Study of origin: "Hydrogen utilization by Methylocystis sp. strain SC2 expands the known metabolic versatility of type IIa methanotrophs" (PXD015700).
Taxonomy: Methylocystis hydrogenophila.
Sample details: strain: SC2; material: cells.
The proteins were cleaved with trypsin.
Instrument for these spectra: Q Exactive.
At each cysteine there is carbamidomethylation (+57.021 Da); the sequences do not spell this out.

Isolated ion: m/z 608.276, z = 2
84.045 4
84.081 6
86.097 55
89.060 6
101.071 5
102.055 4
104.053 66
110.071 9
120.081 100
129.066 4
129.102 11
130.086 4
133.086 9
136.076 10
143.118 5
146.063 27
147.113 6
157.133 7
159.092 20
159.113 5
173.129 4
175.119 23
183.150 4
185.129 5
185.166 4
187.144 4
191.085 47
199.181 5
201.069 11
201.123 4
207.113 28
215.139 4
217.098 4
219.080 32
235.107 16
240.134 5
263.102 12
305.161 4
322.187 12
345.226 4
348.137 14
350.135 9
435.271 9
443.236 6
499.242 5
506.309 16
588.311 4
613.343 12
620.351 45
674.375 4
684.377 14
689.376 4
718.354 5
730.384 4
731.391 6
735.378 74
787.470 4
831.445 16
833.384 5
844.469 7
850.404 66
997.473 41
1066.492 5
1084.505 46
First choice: MSFDDNALFR, probability 0.99
PTMs: none; Theoretical neutral mass: 1214.5390 Da; Bonds covered: 9 of 9; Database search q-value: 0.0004; Neutral mass: 1214.537 Da
Explained peaks: 86.097 is imm. L/I, 104.053 is imm. M, 120.081 is imm. F, 157.133 is int AL-CO, 175.119 is y1, 185.129 is int AL, 191.085 is a2, 201.069 is b2-H2O, 207.113 is int SF-CO, 217.098 is int SF-H2O, 219.080 is b2, 235.107 is int SF, 263.102 is int FD, 305.161 is y2-NH3, 322.187 is y2, 348.137 is b3-H2O, 350.135 is int SFD, 435.271 is y3, 499.242 is y8^2, 506.309 is y4, 620.351 is y5, 718.354 is y6-NH3, 735.378 is y6, 833.384 is y7-NH3, 850.404 is y7, 997.473 is y8, 1066.492 is y9-H2O, 1084.505 is y9